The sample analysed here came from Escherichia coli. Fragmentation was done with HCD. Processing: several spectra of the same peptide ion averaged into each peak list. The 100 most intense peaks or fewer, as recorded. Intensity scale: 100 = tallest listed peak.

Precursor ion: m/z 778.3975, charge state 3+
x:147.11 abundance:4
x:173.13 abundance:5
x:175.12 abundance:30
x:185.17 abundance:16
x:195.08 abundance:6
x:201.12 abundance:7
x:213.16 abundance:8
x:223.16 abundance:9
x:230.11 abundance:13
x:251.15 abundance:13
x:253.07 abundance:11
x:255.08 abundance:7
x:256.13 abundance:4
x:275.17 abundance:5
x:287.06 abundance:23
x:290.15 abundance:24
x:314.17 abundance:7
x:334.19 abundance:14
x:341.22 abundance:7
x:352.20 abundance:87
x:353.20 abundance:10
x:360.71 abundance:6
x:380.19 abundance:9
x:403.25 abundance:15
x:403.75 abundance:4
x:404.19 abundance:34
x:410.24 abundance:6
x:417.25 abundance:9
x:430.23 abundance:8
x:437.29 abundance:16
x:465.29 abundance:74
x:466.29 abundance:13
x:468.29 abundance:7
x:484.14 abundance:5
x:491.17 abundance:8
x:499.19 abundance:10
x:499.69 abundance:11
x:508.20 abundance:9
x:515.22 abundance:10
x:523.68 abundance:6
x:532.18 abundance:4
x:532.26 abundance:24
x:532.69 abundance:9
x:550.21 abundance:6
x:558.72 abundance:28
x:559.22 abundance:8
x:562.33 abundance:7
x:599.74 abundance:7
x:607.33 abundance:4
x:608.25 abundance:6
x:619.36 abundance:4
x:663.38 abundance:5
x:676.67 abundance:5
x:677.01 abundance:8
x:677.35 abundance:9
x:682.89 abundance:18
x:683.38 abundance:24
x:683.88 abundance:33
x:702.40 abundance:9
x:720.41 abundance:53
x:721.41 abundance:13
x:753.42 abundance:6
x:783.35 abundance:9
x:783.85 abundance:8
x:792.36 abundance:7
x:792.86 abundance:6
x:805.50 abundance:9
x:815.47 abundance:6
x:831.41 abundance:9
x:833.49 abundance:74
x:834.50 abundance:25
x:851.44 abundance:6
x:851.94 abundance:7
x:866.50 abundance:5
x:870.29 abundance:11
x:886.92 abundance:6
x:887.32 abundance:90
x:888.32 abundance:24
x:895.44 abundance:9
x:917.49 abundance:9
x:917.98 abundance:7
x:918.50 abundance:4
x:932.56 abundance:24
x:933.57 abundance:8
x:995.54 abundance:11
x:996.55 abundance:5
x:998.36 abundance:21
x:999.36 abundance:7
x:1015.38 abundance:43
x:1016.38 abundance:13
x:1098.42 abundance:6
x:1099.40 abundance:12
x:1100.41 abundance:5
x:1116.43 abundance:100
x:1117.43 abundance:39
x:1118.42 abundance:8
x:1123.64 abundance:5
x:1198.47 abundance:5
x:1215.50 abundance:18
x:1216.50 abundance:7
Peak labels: 147.11 is y1 +K; 352.20 is b3 +ITH; 465.29 is b4 +I; 663.38 is b6 +PT; 720.41 is b7 +G; 360.71 is b7²⁺; 833.49 is b8 +I; 417.25 is b8²⁺; 932.56 is b9 +V; 334.19 is b3-H2O; 702.40 is b7-H2O; 831.41 is b15-NH3²⁺; 437.29 is a4; 805.50 is a8; 256.13 is int. PTG; 468.29 is int. PTGIV; 353.20 is b3 13C; 466.29 is b4 13C; 721.41 is b7 13C; 834.50 is b8 13C; 933.57 is b9 13C
Interpretation: ITHIPTGIVTQC[+57.0215]QNDRSQHK (probable, 90%)
Mods: carbamidomethylation on C12; Monoisotopic mass: 2332.1706 Da; Protein: Peptide chain release factor RF2 (prfB, P07012); Location: 263-282; Species: Escherichia coli; Order taken from the database: I1-H3, P5-T6, T10-H19